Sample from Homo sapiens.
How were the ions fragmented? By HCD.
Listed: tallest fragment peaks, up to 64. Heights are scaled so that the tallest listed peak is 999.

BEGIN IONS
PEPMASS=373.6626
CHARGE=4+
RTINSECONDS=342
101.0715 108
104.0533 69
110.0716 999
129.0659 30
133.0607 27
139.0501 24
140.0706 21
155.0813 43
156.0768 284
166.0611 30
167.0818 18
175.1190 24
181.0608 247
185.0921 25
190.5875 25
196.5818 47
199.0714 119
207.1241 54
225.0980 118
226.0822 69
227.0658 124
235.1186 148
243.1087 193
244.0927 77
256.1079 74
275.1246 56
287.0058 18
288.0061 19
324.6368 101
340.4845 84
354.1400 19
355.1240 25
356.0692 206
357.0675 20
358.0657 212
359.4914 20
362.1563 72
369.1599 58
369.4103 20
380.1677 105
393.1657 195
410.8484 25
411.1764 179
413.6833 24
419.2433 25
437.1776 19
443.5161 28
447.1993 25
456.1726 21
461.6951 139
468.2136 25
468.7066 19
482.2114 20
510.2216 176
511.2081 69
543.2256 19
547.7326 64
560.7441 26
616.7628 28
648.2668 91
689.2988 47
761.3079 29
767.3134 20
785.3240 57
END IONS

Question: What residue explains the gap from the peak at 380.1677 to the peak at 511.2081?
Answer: The spacing of 131.0404 matches methionine (M), whose residue mass is 131.0405.

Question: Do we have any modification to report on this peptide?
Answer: No, none to report.

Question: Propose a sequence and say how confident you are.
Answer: QDQTPHHHMHSH (99%)

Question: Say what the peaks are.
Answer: 101.0715 is a1+, 104.0533 is immonium M, 110.0716 is immonium H, 156.0768 is y1+, 190.5875 is y3++, 207.1241 is int. PH-CO, 225.0980 is y2-H2O+, 226.0822 is b2-H2O+, 227.0658 is b2-NH3+, 235.1186 is int. PH, 243.1087 is y2+, 244.0927 is b2+, 256.1079 is y4++, 275.1246 is int. HH, 324.6368 is y5++, 340.4845 is y8+++, 354.1400 is b3-H2O+, 355.1240 is b3-NH3+, 362.1563 is y3-H2O+, 369.1599 is precursor-H2O++++, 369.4103 is precursor-NH3++++, 380.1677 is y3+, 393.1657 is y6++, 413.6833 is b7-H2O++, 456.1726 is b4-NH3+, 461.6951 is y7++, 482.2114 is b8-H2O++, 510.2216 is y8++, 511.2081 is y4+, 543.2256 is int. HHHM, 547.7326 is b9-H2O++, 560.7441 is y9++, 648.2668 is y5+, 689.2988 is b6-H2O+, 767.3134 is y6-H2O+, 785.3240 is y6+

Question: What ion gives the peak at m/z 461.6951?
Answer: Assignment for m/z 461.6951: y7++, i.e. the last 7 residues (HHHMHSH), charge 2+.